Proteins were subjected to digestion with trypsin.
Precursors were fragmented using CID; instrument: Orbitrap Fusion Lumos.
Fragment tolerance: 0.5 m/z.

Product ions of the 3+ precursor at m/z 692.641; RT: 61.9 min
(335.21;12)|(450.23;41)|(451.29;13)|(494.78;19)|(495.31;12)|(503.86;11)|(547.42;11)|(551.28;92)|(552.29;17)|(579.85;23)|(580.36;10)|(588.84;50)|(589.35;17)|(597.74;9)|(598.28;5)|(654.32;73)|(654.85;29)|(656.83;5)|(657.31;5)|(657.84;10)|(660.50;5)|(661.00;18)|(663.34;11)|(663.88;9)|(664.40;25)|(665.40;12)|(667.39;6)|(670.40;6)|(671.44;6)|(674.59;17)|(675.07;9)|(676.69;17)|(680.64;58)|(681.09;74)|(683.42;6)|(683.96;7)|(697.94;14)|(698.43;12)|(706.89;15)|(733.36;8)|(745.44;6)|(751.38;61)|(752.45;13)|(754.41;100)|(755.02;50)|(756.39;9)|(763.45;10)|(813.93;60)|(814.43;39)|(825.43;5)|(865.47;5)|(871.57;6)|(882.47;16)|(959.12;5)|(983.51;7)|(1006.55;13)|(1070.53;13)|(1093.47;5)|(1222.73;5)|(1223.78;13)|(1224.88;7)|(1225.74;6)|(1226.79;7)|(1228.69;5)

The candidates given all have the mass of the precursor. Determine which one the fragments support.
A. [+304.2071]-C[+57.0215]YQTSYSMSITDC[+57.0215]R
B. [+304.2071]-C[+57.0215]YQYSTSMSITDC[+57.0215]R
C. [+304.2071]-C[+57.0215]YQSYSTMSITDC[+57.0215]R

Answer: C ([+304.2071]-C[+57.0215]YQSYSTMSITDC[+57.0215]R). The matched b and y ions number 8 for A, 10 for B and 12 for C.

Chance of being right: 99%
Fragment ions:
- 335.21: y2
- 450.23: y3
- 451.29: y3 isotope
- 547.42: b6++
- 551.28: y4
- 552.29: y4 isotope
- 588.84: b7-H2O++
- 597.74: b7++
- 654.32: b8-H2O++
- 661.00: y11++
- 663.34: b8++
- 664.40: y5
- 665.40: y5 isotope
- 697.94: b9-H2O++
- 706.89: b9++
- 733.36: y6-H2O
- 751.38: y6
- 752.45: y6 isotope
- 754.41: b10-H2O++
- 756.39: b3
- 763.45: b10++
- 813.93: b11++
- 825.43: b4-H2O
- 865.47: y7-NH3
- 871.57: b12++
- 882.47: y7
- 983.51: y8
- 1006.55: b5
- 1070.53: y9
- 1093.47: b6